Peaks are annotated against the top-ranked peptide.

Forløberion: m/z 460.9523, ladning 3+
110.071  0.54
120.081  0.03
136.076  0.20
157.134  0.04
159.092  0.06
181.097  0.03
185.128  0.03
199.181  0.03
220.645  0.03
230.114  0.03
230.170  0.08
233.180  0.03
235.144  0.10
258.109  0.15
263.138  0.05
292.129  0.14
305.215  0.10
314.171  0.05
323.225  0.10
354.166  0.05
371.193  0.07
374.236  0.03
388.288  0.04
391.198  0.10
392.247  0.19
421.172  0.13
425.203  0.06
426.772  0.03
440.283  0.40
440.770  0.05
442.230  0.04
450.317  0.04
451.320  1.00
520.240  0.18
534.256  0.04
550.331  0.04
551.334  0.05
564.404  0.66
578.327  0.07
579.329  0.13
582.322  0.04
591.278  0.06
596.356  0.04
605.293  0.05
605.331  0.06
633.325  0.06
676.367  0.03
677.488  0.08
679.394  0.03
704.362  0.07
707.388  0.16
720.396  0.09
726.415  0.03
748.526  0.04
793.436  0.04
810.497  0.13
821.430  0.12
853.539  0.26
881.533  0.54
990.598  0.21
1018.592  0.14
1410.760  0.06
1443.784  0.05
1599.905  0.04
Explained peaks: y(1)+ +K[TMTpro] = 451.32, y(2)+ +L = 564.40, y(3)+ +I = 677.49, y(4)+ +A = 748.53, b(2)+ +VY = 263.14, b(3)+ +Q = 391.20, b(4)+ +E = 520.24, b(5)+ +I = 633.33, b(6)+ +A = 704.36, a(2)+ = 235.14, a(5)+ = 605.33, a(6)+ = 676.37, internal EIA = 314.17, internal QEI = 371.19, internal YQE = 421.17, internal QEIA = 442.23, internal YQEI = 534.26, imm Y = 136.08, cleaved tag = 305.22
Proposed peptide: VYQEIAILK[TMTpro] 99%
Mods: a TMTpro tag on K9 | Chemical formula: C59[13C]7H110N12[15N]2O17 | Calculated mass: 1379.8349 Da | Precursor mass error: +0.1 ppm | Bonds covered: 7 of 8 | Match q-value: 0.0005 | Precursor neutral mass: 1379.835 Da | Order taken from the database: V1-Y2

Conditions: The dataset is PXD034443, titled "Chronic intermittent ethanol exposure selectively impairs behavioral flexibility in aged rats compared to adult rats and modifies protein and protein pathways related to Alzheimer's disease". Sample source (organism): Rattus norvegicus. The sample: material: hippocampus; time: young adult (8 weeks old at start); tmt mix: ethanol gavage and water gavage rats; fraction: 2. Protein digestion was performed with trypsin. Which instrument? Q Exactive HF.